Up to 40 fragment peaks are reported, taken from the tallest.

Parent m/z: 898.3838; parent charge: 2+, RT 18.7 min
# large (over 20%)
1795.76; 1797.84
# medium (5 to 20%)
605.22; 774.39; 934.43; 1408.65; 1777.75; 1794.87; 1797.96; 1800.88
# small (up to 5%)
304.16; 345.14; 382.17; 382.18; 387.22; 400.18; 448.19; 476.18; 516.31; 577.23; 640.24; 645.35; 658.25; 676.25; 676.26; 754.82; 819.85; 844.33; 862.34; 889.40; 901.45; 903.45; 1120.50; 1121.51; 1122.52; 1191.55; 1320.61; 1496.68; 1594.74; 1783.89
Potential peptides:
1) TGEGMEAWC[+57.0215]EEIVER - 99%
Calculated monoisotopic mass: 1794.7553 Da
Error: -1.2 ppm
Matched intensity: 62%
Bonds covered: 10 of 14
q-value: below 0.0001
Taxon: Akkermansia muciniphila
Measured neutral mass: 1794.753 Da
Ions assigned:
y2 +ER	304.16
y4 +IV	516.31
y5 +E	645.35
y6 +E	774.39
y7 +C[+57.0215]	934.43
y8 +W	1120.50
y9 +A	1191.55
y12++ +GME	754.82
b4	345.14
b5 +M	476.18
b6 +E	605.22
b7 +A	676.26
b8 +W	862.34
b7-H2O	658.25
b8-H2O	844.33
a5	448.19
a6	577.23
precursor	1795.76
y8 iso1	1121.51
y8 iso2	1122.52

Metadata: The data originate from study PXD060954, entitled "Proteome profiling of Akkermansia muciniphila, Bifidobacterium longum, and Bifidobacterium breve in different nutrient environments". The analysed material came from Akkermansia muciniphila ATCC BAA-835. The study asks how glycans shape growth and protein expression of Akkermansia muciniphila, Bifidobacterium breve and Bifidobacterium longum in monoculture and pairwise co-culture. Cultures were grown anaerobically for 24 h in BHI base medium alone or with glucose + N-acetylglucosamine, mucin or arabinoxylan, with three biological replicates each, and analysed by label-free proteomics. Experimental condition: strain: ATCC BAA-835; treatment: monoculture; medium: BHI base medium; material: cell pellet; time: 24 h. Enzymatic digestion was performed using trypsin. Spectra from timsTOF Pro.